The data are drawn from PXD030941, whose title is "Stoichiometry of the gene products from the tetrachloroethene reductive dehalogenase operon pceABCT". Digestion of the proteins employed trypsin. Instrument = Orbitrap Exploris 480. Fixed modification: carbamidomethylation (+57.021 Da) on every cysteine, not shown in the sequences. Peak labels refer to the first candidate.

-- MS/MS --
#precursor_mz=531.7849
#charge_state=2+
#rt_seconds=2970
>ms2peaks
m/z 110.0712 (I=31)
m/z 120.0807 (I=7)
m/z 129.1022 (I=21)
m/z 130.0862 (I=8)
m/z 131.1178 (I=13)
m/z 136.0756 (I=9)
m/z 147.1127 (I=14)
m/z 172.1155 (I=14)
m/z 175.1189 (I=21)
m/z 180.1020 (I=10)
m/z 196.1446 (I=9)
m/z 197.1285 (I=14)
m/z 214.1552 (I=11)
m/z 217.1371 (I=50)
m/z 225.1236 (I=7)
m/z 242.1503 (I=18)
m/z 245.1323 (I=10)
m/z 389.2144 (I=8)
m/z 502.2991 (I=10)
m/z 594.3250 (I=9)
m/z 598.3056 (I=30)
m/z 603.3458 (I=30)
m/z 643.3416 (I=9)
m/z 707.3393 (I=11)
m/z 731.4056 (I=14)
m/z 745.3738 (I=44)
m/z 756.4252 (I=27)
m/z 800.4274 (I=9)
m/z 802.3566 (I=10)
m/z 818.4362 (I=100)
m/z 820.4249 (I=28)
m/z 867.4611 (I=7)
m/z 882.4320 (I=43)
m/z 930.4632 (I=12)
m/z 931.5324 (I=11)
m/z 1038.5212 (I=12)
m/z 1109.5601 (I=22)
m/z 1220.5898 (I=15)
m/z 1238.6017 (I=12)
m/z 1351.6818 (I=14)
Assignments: y1 = 175.12 | y3 = 389.21 | y4 = 502.30 | y5 = 603.35 | y6 = 731.41 | y7 = 818.44 | b2 = 245.13 | y7-H2O = 800.43 | a2 = 217.14
First choice: MLSQTIVDR
ID confidence: 99%
Chemical formula: C44H79N13O15S; Calculated monoisotopic mass: 1061.5539 Da; Cleavages seen: 6 of 8; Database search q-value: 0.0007; Neutral mass: 1061.555 Da; Residues whose order the peaks leave open: M1-L2, V7-D8